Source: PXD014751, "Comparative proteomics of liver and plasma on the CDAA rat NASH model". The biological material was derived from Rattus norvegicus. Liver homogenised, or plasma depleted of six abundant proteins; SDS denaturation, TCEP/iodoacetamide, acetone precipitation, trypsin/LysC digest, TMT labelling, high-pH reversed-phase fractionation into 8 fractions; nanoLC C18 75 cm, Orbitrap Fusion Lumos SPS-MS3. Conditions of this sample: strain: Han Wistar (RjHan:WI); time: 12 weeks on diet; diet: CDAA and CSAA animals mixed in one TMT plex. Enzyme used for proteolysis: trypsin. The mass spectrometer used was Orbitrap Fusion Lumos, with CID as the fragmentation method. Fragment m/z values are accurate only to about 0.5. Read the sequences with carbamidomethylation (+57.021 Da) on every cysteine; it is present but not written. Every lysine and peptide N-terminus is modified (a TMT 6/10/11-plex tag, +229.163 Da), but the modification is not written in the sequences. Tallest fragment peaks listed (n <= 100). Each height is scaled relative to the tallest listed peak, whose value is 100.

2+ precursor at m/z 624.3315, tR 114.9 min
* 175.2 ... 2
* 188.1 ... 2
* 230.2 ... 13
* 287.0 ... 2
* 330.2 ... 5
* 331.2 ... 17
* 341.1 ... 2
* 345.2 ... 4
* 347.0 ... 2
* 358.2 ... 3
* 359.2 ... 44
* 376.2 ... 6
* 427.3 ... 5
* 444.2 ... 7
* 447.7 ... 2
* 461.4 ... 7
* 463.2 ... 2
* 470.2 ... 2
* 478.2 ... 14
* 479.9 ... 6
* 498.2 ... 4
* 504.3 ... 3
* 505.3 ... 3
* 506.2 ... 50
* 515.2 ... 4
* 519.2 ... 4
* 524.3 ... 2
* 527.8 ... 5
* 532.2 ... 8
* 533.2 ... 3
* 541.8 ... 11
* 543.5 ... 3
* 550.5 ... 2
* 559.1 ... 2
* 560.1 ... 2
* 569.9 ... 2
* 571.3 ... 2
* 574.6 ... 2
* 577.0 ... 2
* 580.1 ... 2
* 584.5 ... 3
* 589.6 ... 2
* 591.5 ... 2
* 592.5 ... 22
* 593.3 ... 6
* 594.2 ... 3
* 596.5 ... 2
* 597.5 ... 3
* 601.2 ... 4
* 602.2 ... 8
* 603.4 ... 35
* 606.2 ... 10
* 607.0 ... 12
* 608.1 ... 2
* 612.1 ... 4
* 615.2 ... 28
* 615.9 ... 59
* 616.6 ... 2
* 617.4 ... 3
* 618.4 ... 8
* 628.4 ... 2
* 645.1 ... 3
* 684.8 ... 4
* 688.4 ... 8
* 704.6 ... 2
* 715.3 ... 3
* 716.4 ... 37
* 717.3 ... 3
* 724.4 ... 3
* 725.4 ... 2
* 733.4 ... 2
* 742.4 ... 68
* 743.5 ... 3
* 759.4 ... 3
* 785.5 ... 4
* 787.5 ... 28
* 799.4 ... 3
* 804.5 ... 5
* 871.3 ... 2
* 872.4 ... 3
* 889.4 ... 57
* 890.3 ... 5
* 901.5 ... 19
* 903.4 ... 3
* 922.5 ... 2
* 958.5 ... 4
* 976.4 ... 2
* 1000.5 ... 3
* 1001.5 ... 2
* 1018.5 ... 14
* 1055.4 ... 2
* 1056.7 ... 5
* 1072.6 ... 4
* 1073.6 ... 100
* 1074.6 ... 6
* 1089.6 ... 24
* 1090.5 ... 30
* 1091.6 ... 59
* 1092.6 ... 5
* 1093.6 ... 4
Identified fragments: y1 +R (175.2), y5 (532.2), y7 +PI (742.4), y8 +F (889.4), b1 +E (359.2), b2 +F (506.2), b3 +P (603.4), b4 +I (716.4), b5 +A (787.5), b6 +N (901.5), b7 +G (958.5), b8 +D (1073.6), y3-NH3 (330.2), y4-NH3 (444.2), y5-NH3 (515.2), y7-H2O (724.4), a1 (331.2), a2 (478.2), a4 (688.4), a5 (759.4), parent-H2O²⁺ (615.2), y5 iso1 (533.2), b4 iso1 (717.3), y7 iso1 (743.5), y8 iso1 (890.3), b8 iso1 (1074.6)
Putative IDs:
#1 EFPIANGDR (confident)
PTMs: only the fixed ones
Theoretical neutral mass: 1246.6509 Da
Mass error: -2.0 ppm
Cleavages seen: 8 of 8
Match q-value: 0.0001
From protein: Carbonic anhydrase 2 (Ca2, P27139)
Location: 19-27
Species: Rattus norvegicus
Order taken from the database: none